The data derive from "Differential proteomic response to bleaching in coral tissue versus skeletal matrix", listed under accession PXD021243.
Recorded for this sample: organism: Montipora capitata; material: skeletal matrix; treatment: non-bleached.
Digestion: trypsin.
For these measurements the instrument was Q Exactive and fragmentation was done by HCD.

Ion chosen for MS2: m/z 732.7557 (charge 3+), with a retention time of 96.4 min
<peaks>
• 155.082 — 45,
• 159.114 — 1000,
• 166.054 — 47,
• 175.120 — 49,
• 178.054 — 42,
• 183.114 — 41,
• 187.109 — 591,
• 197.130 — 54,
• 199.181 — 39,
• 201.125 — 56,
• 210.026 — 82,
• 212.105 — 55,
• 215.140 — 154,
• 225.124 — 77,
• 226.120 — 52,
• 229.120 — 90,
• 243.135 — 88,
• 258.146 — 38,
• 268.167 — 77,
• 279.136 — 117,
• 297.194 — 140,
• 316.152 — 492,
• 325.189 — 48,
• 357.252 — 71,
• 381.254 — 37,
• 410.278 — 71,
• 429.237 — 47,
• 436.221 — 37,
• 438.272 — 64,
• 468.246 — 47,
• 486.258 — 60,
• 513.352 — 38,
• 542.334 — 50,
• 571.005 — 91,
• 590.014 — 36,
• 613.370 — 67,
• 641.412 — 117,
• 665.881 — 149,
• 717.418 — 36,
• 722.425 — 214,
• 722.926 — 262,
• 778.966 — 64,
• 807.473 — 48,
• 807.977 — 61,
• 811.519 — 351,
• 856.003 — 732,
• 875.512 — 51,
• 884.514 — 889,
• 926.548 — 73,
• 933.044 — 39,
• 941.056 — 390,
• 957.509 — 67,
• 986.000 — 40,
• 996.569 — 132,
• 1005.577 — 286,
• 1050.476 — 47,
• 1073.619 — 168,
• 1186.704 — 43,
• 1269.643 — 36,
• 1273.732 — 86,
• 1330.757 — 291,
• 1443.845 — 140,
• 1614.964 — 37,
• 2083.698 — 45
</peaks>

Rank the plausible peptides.
SVELGPGILGSIFDGIQRPLK
Confidence in the match: very strong

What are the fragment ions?
int(GP): 155.08
a2: 159.11
int(SI-H2O): 183.11
b2: 187.11
int(SI): 201.13
int(GPG): 212.11
int(EL-CO): 215.14
int(EL-H2O): 225.12
int(VE): 229.12
int(EL): 243.14
int(LGS): 258.15
int(LGP): 268.17
b3: 316.15
int(LGPG): 325.19
y3: 357.25
int(PGIL): 381.25
b4: 429.24
int(PGILG): 438.27
b5-H2O: 468.25
b5: 486.26
y4: 513.35
y5: 641.41
y12(2+): 665.88
y13(2+): 722.43
y13(2+) M+1: 722.93
y14(2+): 778.97
y15(2+): 807.47
y15(2+) M+1: 807.98
y7: 811.52
y16(2+): 856.00
y17-H2O(2+): 875.51
y17(2+): 884.51
y8: 926.55
y18(2+): 941.06
y19-H2O(2+): 996.57
y19(2+): 1005.58
y9: 1073.62
y10: 1186.70
y11: 1273.73
y12: 1330.76
y13: 1443.85

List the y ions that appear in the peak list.
y3, y4, y5, y7, y8, y9, y10, y11, y12, y13, y14, y15, y16, y17, y18 and y19.

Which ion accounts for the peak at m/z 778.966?
The peak at m/z 778.966 belongs to y14(2+), i.e. the last 14 residues (ILGSIFDGIQRPLK), charge 2+.